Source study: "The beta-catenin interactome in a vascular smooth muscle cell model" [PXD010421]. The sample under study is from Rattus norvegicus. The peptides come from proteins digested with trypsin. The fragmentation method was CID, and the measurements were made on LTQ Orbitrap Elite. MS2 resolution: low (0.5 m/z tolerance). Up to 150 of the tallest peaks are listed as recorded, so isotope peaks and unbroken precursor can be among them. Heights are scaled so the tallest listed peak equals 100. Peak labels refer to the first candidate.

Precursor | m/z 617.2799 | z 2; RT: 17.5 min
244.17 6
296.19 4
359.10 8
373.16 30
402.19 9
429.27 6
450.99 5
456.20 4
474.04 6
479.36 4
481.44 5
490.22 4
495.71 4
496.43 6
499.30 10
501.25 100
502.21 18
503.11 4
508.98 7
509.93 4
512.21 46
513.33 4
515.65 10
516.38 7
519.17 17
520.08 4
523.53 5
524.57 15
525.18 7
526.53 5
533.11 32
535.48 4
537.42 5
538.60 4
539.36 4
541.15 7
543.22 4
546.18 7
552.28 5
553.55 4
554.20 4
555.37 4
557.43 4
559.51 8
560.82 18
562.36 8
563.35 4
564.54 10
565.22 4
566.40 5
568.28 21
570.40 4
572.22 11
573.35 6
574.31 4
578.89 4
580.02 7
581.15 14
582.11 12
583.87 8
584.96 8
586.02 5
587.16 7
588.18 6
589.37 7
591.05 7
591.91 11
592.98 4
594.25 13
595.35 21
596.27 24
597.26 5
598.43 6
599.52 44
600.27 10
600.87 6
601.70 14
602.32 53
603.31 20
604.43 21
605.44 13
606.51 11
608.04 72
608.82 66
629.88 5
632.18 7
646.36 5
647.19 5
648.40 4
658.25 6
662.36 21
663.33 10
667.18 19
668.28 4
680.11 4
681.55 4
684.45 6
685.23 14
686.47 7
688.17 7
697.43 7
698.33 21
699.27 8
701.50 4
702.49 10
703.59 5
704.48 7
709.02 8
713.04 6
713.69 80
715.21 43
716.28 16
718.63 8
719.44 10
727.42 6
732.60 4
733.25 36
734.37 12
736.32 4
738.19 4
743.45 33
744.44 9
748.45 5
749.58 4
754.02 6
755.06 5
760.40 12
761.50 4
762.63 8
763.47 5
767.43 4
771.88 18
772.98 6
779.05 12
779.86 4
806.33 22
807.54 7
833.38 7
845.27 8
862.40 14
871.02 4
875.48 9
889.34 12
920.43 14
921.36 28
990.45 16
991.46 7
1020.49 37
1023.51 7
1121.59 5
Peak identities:
y4: 501.25
y5: 602.32
y6: 715.21
y7: 875.48
y8: 990.45
b2: 244.17
b3: 359.10
b4: 519.17
b5: 632.18
b6: 733.25
y6-NH3: 698.33
precursor-H2O²⁺: 608.04
y4 iso1: 502.21
b4 iso1: 520.08
y5 iso1: 603.31
y6-NH3 iso1: 699.27
y6 iso1: 716.28
b6 iso1: 734.37
y8 iso1: 991.46
Suggested sequence: [+57.0215]-GEDC[+57.0215]LTPQTR (60%); else GE[+57.0215]DC[+57.0215]LTPQTR (10%); else something unlisted (30%)
Positional isomers that this scan does not fully resolve.